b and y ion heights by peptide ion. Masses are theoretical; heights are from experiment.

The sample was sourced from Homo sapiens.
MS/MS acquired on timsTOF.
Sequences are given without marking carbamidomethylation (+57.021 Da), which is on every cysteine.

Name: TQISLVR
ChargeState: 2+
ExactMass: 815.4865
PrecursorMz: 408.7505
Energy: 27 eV
peaks:
- [230.114, 285, "b2"]
- [274.187, 247, "y2"]
- [387.271, 236, "y3"]
- [430.230, 252, "b4"]
- [474.303, 966, "y4"]
- [587.388, 999, "y5"]
- [715.446, 156, "y6"]

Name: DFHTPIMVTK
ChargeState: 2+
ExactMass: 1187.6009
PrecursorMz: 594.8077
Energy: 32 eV
peaks:
- [248.160, 437, "y2"]
- [347.229, 380, "y3"]
- [400.162, 999, "b3"]
- [478.269, 380, "y4"]
- [501.209, 295, "b4"]
- [598.262, 213, "b5"]
- [688.406, 476, "y6"]
- [711.346, 334, "b6"]
- [789.454, 181, "y7"]
- [842.387, 142, "b7"]
- [926.513, 437, "y8"]
- [941.455, 178, "b8"]

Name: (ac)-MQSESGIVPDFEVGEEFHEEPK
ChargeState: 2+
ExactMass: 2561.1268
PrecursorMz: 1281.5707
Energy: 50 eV
peaks:
- [518.192, 795, "b4"]
- [639.310, 738, "y5"]
- [662.245, 647, "b6"]
- [775.329, 999, "b7"]
- [874.398, 488, "b8"]

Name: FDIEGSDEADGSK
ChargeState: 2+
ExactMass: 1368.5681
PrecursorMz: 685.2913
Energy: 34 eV
peaks:
- [263.103, 260, "b2"]
- [291.166, 188, "y3"]
- [376.187, 216, "b3"]
- [406.193, 185, "y4"]
- [477.230, 268, "y5"]
- [505.229, 355, "b4"]
- [606.273, 278, "y6"]
- [721.300, 283, "y7"]
- [808.332, 258, "y8"]
- [865.353, 999, "y9"]
- [893.352, 118, "b8"]
- [994.396, 214, "y10"]
- [1107.480, 283, "y11"]
- [1222.507, 134, "y12"]
- [1223.470, 90, "b12"]

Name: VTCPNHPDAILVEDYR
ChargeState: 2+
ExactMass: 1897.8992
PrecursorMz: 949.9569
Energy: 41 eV
peaks:
- [572.250, 495, "b5"]
- [709.309, 903, "b6"]
- [794.404, 999, "y6"]
- [921.388, 287, "b8"]
- [978.525, 513, "y8"]
- [1093.552, 339, "y9"]
- [1105.510, 565, "b10"]
- [1190.605, 339, "y10"]

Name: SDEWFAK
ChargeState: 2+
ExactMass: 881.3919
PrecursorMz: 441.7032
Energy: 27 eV
peaks:
- [218.150, 862, "y2"]
- [332.109, 962, "b3"]
- [365.218, 559, "y3"]
- [518.188, 714, "b4"]
- [551.298, 924, "y4"]
- [680.340, 999, "y5"]
- [795.367, 559, "y6"]

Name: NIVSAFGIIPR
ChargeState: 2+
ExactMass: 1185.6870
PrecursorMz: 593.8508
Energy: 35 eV
peaks:
- [228.134, 408, "b2"]
- [272.172, 209, "y2"]
- [385.256, 317, "y3"]
- [498.340, 122, "y4"]
- [555.361, 443, "y5"]
- [632.340, 482, "b6"]
- [689.362, 200, "b7"]
- [702.430, 999, "y6"]
- [773.467, 182, "y7"]
- [860.499, 699, "y8"]
- [959.567, 756, "y9"]
- [1072.651, 352, "y10"]

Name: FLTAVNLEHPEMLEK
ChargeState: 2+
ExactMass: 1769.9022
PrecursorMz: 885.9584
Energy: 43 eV
peaks:
- [261.160, 697, "b2"]
- [276.155, 495, "y2"]
- [362.207, 742, "b3"]
- [389.239, 852, "y3"]
- [433.245, 760, "b4"]
- [520.280, 669, "y4"]
- [532.313, 861, "b5"]
- [646.356, 669, "b6"]
- [649.323, 440, "y5"]
- [746.375, 999, "y6"]
- [759.440, 467, "b7"]
- [883.434, 770, "y7"]
- [888.483, 440, "b8"]
- [1012.477, 486, "y8"]
- [1025.542, 880, "b9"]
- [1125.561, 321, "y9"]
- [1239.604, 321, "y10"]
- [1338.672, 358, "y11"]
- [1495.761, 532, "b13"]
- [1510.757, 266, "y13"]

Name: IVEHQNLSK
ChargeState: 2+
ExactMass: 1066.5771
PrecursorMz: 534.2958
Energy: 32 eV
peaks:
- [213.160, 350, "b2"]
- [234.145, 279, "y2"]
- [347.229, 370, "y3"]
- [461.272, 267, "y4"]
- [479.261, 271, "b4"]
- [589.330, 374, "y5"]
- [607.320, 295, "b5"]
- [721.363, 215, "b6"]
- [726.389, 999, "y6"]
- [834.447, 247, "b7"]
- [855.432, 768, "y7"]
- [921.479, 307, "b8"]
- [954.500, 127, "y8"]

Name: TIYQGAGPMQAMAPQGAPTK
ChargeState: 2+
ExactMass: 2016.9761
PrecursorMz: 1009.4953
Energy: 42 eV
peaks:
- [345.213, 671, "y3"]
- [506.261, 414, "b4"]
- [563.282, 457, "b5"]
- [634.320, 699, "b6"]
- [691.341, 999, "b7"]
- [698.383, 663, "y7"]
- [769.420, 571, "y8"]
- [900.461, 578, "y9"]
- [919.434, 385, "b9"]
- [971.498, 293, "y10"]
- [1047.493, 178, "b10"]
- [1099.557, 271, "y11"]
- [1118.530, 549, "b11"]
- [1320.608, 300, "b13"]
- [1327.650, 414, "y13"]
- [1384.671, 328, "y14"]

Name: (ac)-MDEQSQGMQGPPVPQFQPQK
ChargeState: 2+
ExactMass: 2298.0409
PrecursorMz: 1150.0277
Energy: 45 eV
peaks:
- [372.224, 443, "y3"]
- [418.128, 221, "b3"]
- [500.283, 221, "y4"]
- [546.186, 738, "b4"]
- [633.218, 307, "b5"]
- [761.277, 471, "b6"]
- [775.410, 318, "y6"]
- [818.299, 295, "b7"]
- [872.462, 999, "y7"]
- [949.339, 465, "b8"]
- [1077.398, 392, "b9"]
- [1134.419, 369, "b10"]
- [1165.636, 346, "y10"]
- [1222.658, 295, "y11"]
- [1350.716, 250, "y12"]
- [1427.593, 216, "b13"]
- [1481.757, 170, "y13"]
- [1538.778, 210, "y14"]

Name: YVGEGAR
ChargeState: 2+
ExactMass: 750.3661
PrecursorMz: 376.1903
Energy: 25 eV
peaks:
- [246.156, 193, "y2"]
- [303.178, 97, "y3"]
- [432.220, 211, "y4"]
- [489.242, 999, "y5"]
- [588.310, 321, "y6"]

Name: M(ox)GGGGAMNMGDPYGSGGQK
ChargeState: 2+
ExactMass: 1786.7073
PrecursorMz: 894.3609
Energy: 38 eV
peaks:
- [262.086, 413, "b3"]
- [275.171, 781, "y2"]
- [332.193, 406, "y3"]
- [376.129, 999, "b5"]
- [389.214, 466, "y4"]
- [447.166, 421, "b6"]
- [476.246, 579, "y5"]
- [533.268, 556, "y6"]
- [578.206, 458, "b7"]
- [692.249, 353, "b8"]
- [793.384, 781, "y8"]
- [823.290, 278, "b9"]
- [880.311, 721, "b10"]
- [908.411, 330, "y9"]
- [965.432, 901, "y10"]
- [995.338, 593, "b11"]
- [1096.473, 864, "y11"]
- [1210.516, 563, "y12"]
- [1255.454, 436, "b13"]
- [1341.556, 360, "y13"]
- [1412.593, 315, "y14"]
- [1456.529, 248, "b16"]